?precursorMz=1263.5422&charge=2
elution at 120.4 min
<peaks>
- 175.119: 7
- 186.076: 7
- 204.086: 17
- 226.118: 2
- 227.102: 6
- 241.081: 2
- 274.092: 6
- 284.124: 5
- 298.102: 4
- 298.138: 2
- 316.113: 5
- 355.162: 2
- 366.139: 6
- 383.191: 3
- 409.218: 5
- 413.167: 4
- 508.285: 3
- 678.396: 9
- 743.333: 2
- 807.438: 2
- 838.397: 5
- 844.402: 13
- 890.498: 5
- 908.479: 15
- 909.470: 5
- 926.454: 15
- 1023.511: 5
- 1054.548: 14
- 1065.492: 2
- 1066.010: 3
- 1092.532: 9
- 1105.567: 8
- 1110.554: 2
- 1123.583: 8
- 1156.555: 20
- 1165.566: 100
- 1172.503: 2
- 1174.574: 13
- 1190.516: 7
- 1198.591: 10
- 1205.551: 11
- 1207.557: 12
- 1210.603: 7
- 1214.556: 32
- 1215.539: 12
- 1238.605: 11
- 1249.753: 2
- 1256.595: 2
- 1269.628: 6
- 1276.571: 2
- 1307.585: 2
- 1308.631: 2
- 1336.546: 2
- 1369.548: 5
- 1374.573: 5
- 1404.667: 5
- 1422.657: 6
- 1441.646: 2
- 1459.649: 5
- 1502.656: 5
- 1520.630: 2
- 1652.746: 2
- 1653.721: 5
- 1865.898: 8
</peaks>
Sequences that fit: {"SLPELDRDKS[Phospho]DS[Phospho]DTEGLVFSR": 0.99}
Modifications: phosphorylation on S10 and phosphorylation on S12 | Calculated monoisotopic mass: 2525.0724 Da | Precursor mass error: -1.0 ppm | Explained intensity: 33% | Bonds covered: 10 of 20 | Precursor neutral mass: 2525.070 Da | Residues the ladder does not order: S1-D8, S10-D11, G16-L17, F19-S20
Annotation: p-H3PO4++ 1214.56; b8 926.45; y8 908.48; b9 1054.55; y11-H3PO4 1207.56; b11-H3PO4 1238.61; y10-H3PO4 1092.53; y6 678.40; b10-H3PO4 1123.58; y10 1190.52; y1 175.12; y3 409.22; y13-H3PO4 1502.66; y9 1023.51; y12-H3PO4 1374.57; y4 508.29; y7 807.44; b13-H3PO4 1520.63; y10-H2O 1172.50

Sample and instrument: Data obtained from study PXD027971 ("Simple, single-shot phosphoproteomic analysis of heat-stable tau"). Species listed for the study: Macaca mulatta and Rattus norvegicus. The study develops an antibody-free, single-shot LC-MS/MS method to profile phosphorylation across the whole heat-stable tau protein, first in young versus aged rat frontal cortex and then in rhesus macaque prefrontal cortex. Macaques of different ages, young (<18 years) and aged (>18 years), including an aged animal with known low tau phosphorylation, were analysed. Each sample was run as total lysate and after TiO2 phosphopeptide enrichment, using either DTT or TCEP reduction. Sample details: material: dorsolateral prefrontal cortex; time: 15.5 years of age; age group: young; extract: heat-stable fraction, TiO2 phosphopeptide enrichment. The digestion used trypsin. Acquisition instrument: Q Exactive.